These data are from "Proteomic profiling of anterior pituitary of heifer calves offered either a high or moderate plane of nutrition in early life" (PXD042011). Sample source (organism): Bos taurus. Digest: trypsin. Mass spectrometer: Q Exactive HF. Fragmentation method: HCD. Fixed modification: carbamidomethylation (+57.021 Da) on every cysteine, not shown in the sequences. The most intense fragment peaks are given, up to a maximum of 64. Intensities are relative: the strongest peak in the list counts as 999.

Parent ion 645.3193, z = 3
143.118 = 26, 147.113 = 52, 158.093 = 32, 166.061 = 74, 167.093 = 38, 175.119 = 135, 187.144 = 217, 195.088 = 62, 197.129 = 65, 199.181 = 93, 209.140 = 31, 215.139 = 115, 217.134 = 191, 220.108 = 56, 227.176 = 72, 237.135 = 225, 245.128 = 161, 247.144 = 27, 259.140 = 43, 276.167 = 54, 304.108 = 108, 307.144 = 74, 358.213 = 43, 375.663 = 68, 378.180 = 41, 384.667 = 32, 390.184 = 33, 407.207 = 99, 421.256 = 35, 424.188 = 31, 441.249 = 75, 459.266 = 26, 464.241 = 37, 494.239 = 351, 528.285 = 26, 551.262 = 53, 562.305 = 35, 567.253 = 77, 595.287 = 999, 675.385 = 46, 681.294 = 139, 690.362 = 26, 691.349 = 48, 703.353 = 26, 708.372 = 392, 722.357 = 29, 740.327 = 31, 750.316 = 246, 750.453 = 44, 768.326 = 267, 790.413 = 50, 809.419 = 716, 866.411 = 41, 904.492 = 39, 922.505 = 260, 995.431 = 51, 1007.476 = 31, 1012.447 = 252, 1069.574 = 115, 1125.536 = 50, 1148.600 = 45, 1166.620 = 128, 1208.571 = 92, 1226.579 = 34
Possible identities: {"VHSENNSPFLTITSMTR": 0.99}
Mods: none; Theoretical neutral mass: 1932.9364 Da; Explained intensity: 82%; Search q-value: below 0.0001; Organism: Bos taurus; Precursor neutral mass: 1932.936 Da
Annotation:
143.118 = 26 (?), 147.113 = 52 (?), 158.093 = 32 (y1-NH3), 166.061 = 74 (?), 167.093 = 38 (?), 175.119 = 135 (y1), 187.144 = 217 (int(LT-CO)), 195.088 = 62 (?), 197.129 = 65 (int(LT-H2O)), 199.181 = 93 (?), 209.140 = 31 (a2), 215.139 = 115 (int(LT)), 217.134 = 191 (int(PF-CO)), 220.108 = 56 (?), 227.176 = 72 (?), 237.135 = 225 (b2), 245.128 = 161 (int(PF)), 247.144 = 27 (?), 259.140 = 43 (y2-NH3), 276.167 = 54 (y2), 304.108 = 108 (?), 307.144 = 74 (?), 358.213 = 43 (int(PFL)), 375.663 = 68 (b7-H2O²⁺), 378.180 = 41 (?), 384.667 = 32 (b7²⁺), 390.184 = 33 (y3-NH3), 407.207 = 99 (y3), 421.256 = 35 (?), 424.188 = 31 (b8-H2O²⁺), 441.249 = 75 (?), 459.266 = 26 (?), 464.241 = 37 (?), 494.239 = 351 (y4), 528.285 = 26 (?), 551.262 = 53 (?), 562.305 = 35 (?), 567.253 = 77 (b5), 595.287 = 999 (y5), 675.385 = 46 (?), 681.294 = 139 (b6), 690.362 = 26 (y6-H2O), 691.349 = 48 (y6-NH3), 703.353 = 26 (?), 708.372 = 392 (y6), 722.357 = 29 (?), 740.327 = 31 (a7), 750.316 = 246 (b7-H2O), 750.453 = 44 (?), 768.326 = 267 (b7), 790.413 = 50 (?), 809.419 = 716 (y7), 866.411 = 41 (?), 904.492 = 39 (y8-H2O), 922.505 = 260 (y8), 995.431 = 51 (b9-NH3), 1007.476 = 31 (?), 1012.447 = 252 (b9), 1069.574 = 115 (y9), 1125.536 = 50 (b10), 1148.600 = 45 (?), 1166.620 = 128 (y10), 1208.571 = 92 (b11-H2O), 1226.579 = 34 (b11)